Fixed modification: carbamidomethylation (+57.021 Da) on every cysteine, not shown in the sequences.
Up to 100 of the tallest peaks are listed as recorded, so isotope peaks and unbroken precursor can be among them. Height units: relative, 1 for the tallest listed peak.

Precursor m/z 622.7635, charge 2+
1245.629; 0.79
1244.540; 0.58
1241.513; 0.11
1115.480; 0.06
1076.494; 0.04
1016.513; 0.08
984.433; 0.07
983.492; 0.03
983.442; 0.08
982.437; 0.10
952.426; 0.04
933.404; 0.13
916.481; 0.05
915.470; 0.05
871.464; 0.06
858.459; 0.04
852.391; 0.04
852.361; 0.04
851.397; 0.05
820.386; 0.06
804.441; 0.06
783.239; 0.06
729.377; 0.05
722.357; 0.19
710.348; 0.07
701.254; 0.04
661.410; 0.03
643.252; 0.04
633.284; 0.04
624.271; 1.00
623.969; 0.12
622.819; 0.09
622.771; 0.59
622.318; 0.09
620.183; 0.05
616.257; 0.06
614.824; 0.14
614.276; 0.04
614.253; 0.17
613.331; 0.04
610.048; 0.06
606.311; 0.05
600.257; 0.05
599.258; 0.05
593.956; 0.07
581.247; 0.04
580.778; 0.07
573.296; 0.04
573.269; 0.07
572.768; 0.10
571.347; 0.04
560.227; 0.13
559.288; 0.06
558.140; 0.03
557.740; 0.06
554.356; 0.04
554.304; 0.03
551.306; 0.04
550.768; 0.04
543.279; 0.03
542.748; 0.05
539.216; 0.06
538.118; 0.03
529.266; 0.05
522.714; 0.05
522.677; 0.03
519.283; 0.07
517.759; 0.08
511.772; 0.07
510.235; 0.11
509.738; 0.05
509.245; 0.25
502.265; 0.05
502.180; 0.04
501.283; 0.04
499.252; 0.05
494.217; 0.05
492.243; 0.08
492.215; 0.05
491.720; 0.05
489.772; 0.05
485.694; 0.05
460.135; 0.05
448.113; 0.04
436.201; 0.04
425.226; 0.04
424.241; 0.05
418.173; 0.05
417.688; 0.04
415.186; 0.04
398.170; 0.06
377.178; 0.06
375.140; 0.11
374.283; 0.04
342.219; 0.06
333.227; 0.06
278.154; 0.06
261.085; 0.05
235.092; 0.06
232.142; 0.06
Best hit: MMMENVNYGR
Conf.: 0.99
Other contenders: none
Modified residues: none; Elemental formula: C50H81N15O16S3; Monoisotopic mass: 1243.5148 Da; Matched intensity: 13%; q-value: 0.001; Measured neutral mass: 1243.512 Da; Peptide ends: one end was not made by the enzyme
Assignments: y2 at 232.142 | a2 at 235.092 | y7-NH3++ at 417.688 | y8++ at 491.720 | y4-NH3 at 492.215 | y4 at 509.245 | prec-NH3++ at 614.253 | b5-NH3 at 620.183 | y6 at 722.357 | y7 at 851.397 | y8 at 982.437 | y8 M+1 at 983.442

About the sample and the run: This sample is of Akkermansia muciniphila ATCC BAA-835 origin. Conditions of this sample: strain: ATCC BAA-835; treatment: monoculture; medium: BHI base medium; material: cell pellet; time: 24 h. The proteins underwent trypsin digestion. The instrument used was timsTOF Pro.